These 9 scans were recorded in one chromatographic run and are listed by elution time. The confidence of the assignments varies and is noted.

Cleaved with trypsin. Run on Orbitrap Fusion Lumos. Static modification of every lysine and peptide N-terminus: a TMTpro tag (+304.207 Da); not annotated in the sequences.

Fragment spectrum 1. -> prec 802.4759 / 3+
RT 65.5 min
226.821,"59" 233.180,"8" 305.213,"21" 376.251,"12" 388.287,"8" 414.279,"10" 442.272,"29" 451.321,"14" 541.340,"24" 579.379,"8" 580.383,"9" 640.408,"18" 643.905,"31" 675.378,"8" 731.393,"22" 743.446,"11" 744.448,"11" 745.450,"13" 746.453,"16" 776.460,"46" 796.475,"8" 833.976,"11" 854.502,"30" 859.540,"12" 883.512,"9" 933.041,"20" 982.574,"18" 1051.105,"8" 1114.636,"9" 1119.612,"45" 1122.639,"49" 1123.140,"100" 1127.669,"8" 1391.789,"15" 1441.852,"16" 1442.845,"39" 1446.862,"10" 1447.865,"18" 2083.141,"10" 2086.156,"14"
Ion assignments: 675.38 (y6), 1119.61 (y10), 776.46 (y11²⁺ +K), 833.98 (y12²⁺ +D), 883.51 (y13²⁺ +V), 933.04 (y14²⁺ +V), 982.57 (y15²⁺ +V), 442.27 (b1 +H), 541.34 (b2 +V), 640.41 (b3 +V), 854.50 (b5 +VD), 643.91 (b6²⁺ +K), 414.28 (a1), 796.48 (prec-H2O³⁺), 305.21 (intact tag)
Plausible peptides:
- HVVVDKPFTVTLSQAR	0.90
Modifications: only the fixed ones
Bonds covered: 7 of 15
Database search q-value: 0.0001
Neutral mass: 2404.406 Da

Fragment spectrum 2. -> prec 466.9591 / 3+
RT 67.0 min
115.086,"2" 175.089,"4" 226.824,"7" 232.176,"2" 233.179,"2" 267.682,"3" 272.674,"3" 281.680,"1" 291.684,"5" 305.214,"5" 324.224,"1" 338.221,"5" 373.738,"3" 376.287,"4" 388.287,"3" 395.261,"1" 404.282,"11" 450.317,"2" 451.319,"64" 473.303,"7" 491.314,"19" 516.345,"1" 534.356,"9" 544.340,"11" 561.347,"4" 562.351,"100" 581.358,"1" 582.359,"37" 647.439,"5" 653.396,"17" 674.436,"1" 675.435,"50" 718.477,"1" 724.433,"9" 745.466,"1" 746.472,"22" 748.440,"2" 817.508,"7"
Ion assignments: 451.32 (y1 +K), 582.36 (y2 +M), 291.68 (y2²⁺), 653.40 (y3 +A), 724.43 (y4 +A), 404.28 (b1 +V), 491.31 (b2 +S), 562.35 (b3 +A), 675.44 (b4 +I), 746.47 (b5 +A), 817.51 (b6 +A), 473.30 (b2-H2O), 544.34 (b3-H2O), 376.29 (a1), 534.36 (a3), 647.44 (a4), 718.48 (a5), 305.21 (intact tag)
Plausible peptides:
- VSAIAAMK	0.99
Modifications: only the fixed ones
Bonds covered: 7 of 7
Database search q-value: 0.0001
Neutral mass: 1397.855 Da

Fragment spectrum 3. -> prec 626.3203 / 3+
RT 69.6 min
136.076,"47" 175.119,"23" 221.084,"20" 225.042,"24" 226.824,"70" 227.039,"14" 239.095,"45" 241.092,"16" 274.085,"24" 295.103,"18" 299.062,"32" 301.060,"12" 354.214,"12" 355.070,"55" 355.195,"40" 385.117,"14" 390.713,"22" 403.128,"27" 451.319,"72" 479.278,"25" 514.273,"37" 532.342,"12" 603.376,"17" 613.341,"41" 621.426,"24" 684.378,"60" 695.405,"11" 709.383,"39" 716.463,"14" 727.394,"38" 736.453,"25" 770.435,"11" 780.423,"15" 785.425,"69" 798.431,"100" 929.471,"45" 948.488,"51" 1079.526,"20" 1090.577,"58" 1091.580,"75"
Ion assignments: 175.12 (y1 +R), 514.27 (y4 +TTH), 613.34 (y5 +V), 684.38 (y6 +A), 785.43 (y7 +T), 948.49 (y8 +Y), 1079.53 (y9 +M), 479.28 (b2 +SS), 727.39 (b4 +FT), 798.43 (b5 +A), 929.47 (b6 +M), 709.38 (b4-H2O), 780.42 (b5-H2O), 770.44 (a5), 136.08 (Imm-Y)
Plausible peptides:
- SSFTAMYTAVTTHR	0.99
Modifications: only the fixed ones
Bonds covered: 9 of 13
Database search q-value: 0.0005
Neutral mass: 1875.939 Da

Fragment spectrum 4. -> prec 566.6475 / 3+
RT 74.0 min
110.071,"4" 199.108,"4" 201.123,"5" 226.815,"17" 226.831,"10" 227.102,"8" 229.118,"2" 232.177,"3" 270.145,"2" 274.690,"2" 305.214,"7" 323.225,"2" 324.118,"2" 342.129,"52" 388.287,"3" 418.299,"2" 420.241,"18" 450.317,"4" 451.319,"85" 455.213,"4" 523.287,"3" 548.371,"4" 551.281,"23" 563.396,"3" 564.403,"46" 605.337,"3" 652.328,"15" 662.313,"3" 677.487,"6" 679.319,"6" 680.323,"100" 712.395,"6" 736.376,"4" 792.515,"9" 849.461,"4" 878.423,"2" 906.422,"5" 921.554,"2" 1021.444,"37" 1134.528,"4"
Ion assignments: 451.32 (y1 +K), 564.40 (y2 +L), 677.49 (y3 +L), 792.52 (y4 +D), 921.55 (y5 +E), 420.24 (b1 +D), 551.28 (b2 +M), 680.32 (b3 +E), 906.42 (b5 +PE), 1021.44 (b6 +D), 1134.53 (b7 +L), 662.31 (b3-H2O), 523.29 (a2), 652.33 (a3), 878.42 (a5), 849.46 (prec²⁺), 199.11 (int(EP-CO)), 201.12 (int(DL-CO)), 227.10 (int(EP)), 229.12 (int(DL)), 324.12 (int(PED-H2O)), 342.13 (int(PED)), 455.21 (int(PEDL)), 305.21 (intact tag)
Plausible peptides:
- DMEPEDLLK	0.99
Modifications: only the fixed ones
Bonds covered: 8 of 8
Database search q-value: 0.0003
Neutral mass: 1696.921 Da

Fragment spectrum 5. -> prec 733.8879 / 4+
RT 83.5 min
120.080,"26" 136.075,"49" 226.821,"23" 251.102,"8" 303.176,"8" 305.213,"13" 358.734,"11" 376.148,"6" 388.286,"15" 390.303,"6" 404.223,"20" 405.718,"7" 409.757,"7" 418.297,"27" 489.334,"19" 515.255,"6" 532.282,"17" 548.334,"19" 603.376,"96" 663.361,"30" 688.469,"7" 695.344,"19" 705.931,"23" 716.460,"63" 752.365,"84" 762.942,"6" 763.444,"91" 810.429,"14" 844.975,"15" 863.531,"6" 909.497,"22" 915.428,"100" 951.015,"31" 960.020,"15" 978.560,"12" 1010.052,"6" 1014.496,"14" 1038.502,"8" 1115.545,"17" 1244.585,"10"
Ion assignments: 303.18 (y3 +AGR), 404.22 (y4 +T), 532.28 (y5 +Q), 695.34 (y6 +Y), 752.37 (y7 +G), 915.43 (y8 +Y), 1014.50 (y9 +V), 1115.55 (y10 +T), 1244.59 (y11 +E), 418.30 (b1 +I), 489.33 (b2 +A), 603.38 (b3 +N), 716.46 (b4 +L), 863.53 (b5 +F), 978.56 (b6 +D), 705.93 (b7²⁺ +K), 763.44 (b8²⁺ +D), 844.98 (b9²⁺ +Y), 909.50 (b10²⁺ +E), 960.02 (b11²⁺ +T), 515.26 (y5-NH3), 951.02 (b11-H2O²⁺), 390.30 (a1), 688.47 (a4), 548.33 (int(DK)), 663.36 (int(DKD)), 810.43 (int(FDKD)), 120.08 (Imm-F), 136.08 (Imm-Y), 305.21 (intact tag)
Plausible peptides:
- IANLFDKDYETVYGYQTAGR	0.99
Modifications: only the fixed ones
Bonds covered: 17 of 19
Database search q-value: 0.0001
Neutral mass: 2931.522 Da

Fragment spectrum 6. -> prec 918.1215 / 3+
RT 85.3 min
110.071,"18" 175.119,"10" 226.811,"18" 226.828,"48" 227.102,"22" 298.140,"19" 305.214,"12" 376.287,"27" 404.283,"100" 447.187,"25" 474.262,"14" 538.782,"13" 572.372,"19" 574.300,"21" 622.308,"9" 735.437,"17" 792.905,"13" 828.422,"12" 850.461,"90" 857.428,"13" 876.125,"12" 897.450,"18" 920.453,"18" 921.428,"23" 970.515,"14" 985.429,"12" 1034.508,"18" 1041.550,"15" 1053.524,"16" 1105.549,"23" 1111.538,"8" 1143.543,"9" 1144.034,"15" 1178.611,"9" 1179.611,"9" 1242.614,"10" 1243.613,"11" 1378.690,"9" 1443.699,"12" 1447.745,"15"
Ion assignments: 175.12 (y1 +R), 985.43 (y8), 404.28 (b1 +V), 572.37 (b3 +PA), 735.44 (b4 +Y), 850.46 (b5 +D), 921.43 (y8-CH4SO), 1034.51 (y9-CH4SO), 1105.55 (y10-CH4SO), 1242.61 (y11-CH4SO), 376.29 (a1), 298.14 (int(PEA)), 447.19 (int(PAYD)), 110.07 (Imm-H), 305.21 (intact tag), 1243.61 (y11-CH4SO+i)
Plausible peptides:
- VPAYDPEAVAEHAIGMM(ox)M(ox)TLNR	0.40
- VPAYDPEAVAEHAIGM(ox)MM(ox)TLNR	0.25
- VPAYDPEAVAEHAIGM(ox)M(ox)MTLNR	0.25
The doubt is over which residue is modified.
Neutral mass: 2751.343 Da

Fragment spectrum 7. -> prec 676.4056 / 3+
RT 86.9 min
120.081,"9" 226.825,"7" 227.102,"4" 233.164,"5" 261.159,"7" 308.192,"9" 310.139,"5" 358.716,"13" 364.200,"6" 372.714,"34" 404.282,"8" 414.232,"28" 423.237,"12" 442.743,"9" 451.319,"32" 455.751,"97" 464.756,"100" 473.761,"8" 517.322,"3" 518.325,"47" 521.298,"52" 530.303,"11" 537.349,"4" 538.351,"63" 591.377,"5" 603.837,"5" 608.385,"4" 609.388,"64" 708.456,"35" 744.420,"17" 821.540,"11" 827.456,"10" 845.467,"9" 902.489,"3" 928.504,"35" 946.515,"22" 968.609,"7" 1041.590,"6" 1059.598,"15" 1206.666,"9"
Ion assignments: 451.32 (y1 +K), 538.35 (y2 +S), 609.39 (y3 +A), 708.46 (y4 +V), 821.54 (y5 +L), 968.61 (y6 +F), 404.28 (b1 +V), 518.33 (b2 +N), 744.42 (b4 +PE), 845.47 (b5 +T), 946.52 (b6 +T), 1059.60 (b7 +L), 1206.67 (b8 +F), 591.38 (y3-H2O), 827.46 (b5-H2O), 928.50 (b6-H2O), 1041.59 (b7-H2O), 227.10 (int(PE)), 233.16 (int(LF-CO)), 261.16 (int(LF)), 120.08 (Imm-F)
Plausible peptides:
- VNPETTLFLVASK	0.99
Modifications: only the fixed ones
Bonds covered: 11 of 12
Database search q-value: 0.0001
Neutral mass: 2026.195 Da

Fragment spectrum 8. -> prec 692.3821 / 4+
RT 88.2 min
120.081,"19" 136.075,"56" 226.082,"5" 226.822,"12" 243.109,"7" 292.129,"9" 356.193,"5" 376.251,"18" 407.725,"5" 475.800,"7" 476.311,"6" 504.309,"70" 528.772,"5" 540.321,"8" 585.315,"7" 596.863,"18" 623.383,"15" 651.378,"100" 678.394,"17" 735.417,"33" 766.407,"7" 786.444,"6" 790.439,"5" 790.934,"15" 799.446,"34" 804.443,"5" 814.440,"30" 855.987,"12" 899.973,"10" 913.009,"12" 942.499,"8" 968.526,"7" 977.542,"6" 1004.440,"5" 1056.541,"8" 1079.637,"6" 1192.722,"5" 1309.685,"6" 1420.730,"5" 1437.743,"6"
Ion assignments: 475.80 (y5²⁺), 1079.64 (y6 +E), 540.32 (y6²⁺), 1192.72 (y7 +L), 596.86 (y7²⁺), 678.39 (y8²⁺ +Y), 735.42 (y9²⁺ +N), 799.45 (y10²⁺ +Q), 855.99 (y11²⁺ +L), 913.01 (y12²⁺ +N), 376.25 (b1 +A), 504.31 (b2 +Q), 651.38 (b3 +F), 814.44 (b4 +Y), 942.50 (b5 +Q), 1056.54 (b6 +N), 790.44 (y10-H2O²⁺), 790.93 (y10-NH3²⁺), 968.53 (y13-NH3²⁺), 476.31 (a2), 623.38 (a3), 786.44 (a4), 243.11 (int(QN)), 292.13 (int(YQ)), 356.19 (int(QNL)), 120.08 (Imm-F), 136.08 (Imm-Y)
Plausible peptides:
- AQFYQNLQNYLETELKR	0.99
Modifications: only the fixed ones
Bonds covered: 12 of 16
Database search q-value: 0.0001
Neutral mass: 2765.499 Da

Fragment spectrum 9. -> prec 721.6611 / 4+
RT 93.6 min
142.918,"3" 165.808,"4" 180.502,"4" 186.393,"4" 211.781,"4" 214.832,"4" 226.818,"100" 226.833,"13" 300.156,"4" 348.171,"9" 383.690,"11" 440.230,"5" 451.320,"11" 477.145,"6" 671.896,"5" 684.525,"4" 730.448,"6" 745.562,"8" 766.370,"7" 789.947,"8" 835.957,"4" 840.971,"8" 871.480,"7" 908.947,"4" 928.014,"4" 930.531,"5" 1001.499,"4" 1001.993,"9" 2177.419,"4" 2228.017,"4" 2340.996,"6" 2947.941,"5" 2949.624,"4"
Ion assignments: 451.32 (y1 +K), 730.45 (y4 +AAH), 930.53 (y6 +AE), 789.95 (y12²⁺), 766.37 (b4), 835.96 (b12²⁺), 871.48 (b13²⁺ +A), 928.01 (b14²⁺ +L)
Plausible peptides:
- ENM(ox)ALVLITHDLALVAEAAHK	0.90
Modifications: oxidation on M3
Bonds covered: 8 of 20
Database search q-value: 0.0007
Neutral mass: 2882.615 Da